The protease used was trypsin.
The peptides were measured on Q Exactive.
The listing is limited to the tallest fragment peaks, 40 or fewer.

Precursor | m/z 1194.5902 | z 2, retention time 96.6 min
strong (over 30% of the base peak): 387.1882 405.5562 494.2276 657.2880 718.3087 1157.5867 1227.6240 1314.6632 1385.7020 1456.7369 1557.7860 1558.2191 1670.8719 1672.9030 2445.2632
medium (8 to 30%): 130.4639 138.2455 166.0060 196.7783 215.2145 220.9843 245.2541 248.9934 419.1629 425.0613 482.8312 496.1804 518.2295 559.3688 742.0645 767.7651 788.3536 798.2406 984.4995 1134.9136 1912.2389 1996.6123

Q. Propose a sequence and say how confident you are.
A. TGVEMEALTAASATALTIYDMTK [99%]

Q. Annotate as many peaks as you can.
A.
- y4, 494.2276
- y5, 657.2880
- y8, 984.4995
- y11, 1227.6240
- y12, 1314.6632
- y13, 1385.7020
- y14, 1456.7369
- y15, 1557.7860
- y16, 1670.8719
- b4, 387.1882
- b5, 518.2295
- b7, 718.3087

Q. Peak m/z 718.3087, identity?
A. m/z 718.3087, ion b7, the first 7 residues (TGVEMEA), charge 1+.

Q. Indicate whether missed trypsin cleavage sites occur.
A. Zero.

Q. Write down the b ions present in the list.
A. b4, b5 and b7.

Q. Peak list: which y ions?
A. y4, y5, y8, y11, y12, y13, y14, y15 and y16.